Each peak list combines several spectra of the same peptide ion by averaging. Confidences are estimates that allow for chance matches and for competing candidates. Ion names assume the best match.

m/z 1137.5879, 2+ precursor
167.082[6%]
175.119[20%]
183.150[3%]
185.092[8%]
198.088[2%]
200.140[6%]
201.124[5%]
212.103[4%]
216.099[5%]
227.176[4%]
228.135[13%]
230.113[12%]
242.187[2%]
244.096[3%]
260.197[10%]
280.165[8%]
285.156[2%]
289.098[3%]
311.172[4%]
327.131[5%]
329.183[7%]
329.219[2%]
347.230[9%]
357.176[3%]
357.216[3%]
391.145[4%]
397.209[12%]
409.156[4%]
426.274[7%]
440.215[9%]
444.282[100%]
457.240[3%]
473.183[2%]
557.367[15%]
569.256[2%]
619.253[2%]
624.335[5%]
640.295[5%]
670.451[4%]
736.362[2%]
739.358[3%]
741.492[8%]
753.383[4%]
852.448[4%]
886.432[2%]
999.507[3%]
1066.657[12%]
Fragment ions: y2 +LK at 260.197, y3 +S at 347.230, y4 +P at 444.282, y5 +I at 557.367, y6 +L at 670.451, y7 +A at 741.492, y10 +PLD at 1066.657, b2 +IN at 228.135, b3 +T at 329.183, b4 +Q at 457.240, y2-H2O at 242.187, y3-H2O at 329.219, y4-H2O at 426.274, b3-H2O at 311.172, b4-NH3 at 440.215, a2 at 200.140, PS-H2O internal at 167.082, PS internal at 185.092, NT-H2O internal at 198.088, SL internal at 201.124, TQ-H2O internal at 212.103, NT internal at 216.099, LI internal at 227.176, TQ internal at 230.113, QC(+57.02) internal at 289.098, C(+57.02)TF-H2O internal at 391.145, PLDA internal at 397.209, C(+57.02)TF internal at 409.156
Proposed peptide: INTQC(+57.02)TFVEN(+0.98)PLDALIPSLK
Chance of being right: 0.99
Modifications: carbamidomethylation on C5 and deamidation on N10 | Theoretical neutral mass: 2273.1613 Da | Bonds covered: 10 of 19 | Protein: Histidine-binding periplasmic protein (hisJ, P0AEU0) | Position in protein: 63-82 | Order not fixed by the main ion series: I1-N2, C5-N10, P11-D13, L19-K20

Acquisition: Source organism: Escherichia coli. Acquired with HCD fragmentation.